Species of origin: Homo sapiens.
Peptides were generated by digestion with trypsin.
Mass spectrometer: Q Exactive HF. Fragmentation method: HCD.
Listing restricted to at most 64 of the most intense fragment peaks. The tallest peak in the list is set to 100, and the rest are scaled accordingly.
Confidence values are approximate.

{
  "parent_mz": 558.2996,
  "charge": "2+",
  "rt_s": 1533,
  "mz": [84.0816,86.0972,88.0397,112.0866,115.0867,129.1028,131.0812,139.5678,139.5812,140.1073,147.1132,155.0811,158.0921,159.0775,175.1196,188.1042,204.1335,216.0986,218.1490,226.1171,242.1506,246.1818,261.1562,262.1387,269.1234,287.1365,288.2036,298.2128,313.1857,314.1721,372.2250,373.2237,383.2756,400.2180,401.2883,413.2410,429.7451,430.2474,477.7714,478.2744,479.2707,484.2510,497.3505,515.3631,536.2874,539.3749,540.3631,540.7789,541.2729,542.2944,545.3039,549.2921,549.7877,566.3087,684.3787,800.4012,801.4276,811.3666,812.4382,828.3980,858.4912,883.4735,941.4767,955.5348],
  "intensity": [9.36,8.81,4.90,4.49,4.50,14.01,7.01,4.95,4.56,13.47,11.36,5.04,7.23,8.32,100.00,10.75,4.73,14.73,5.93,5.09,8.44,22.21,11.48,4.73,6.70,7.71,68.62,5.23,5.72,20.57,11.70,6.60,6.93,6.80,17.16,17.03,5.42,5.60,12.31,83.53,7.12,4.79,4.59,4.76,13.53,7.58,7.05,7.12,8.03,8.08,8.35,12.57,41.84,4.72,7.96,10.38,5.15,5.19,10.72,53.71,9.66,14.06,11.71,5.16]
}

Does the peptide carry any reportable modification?
None.

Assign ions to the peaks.
175.1196	y1 +R
288.2036	y2 +I
545.3039	y4 +QE
216.0986	b2 +NT
287.1365	b3 +A
828.3980	b7
941.4767	b8 +I
158.0921	y1-17
400.2180	y3-17
684.3787	y5-17
812.4382	y6-17
883.4735	y7-17
269.1234	b3-18
811.3666	b7-17
188.1042	a2
800.4012	a7
549.2921	parent-18^2
549.7877	parent-17^2
86.0972	imm. L/I
112.0866	imm. R-17

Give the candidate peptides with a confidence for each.
NTAQRQEIR (95%)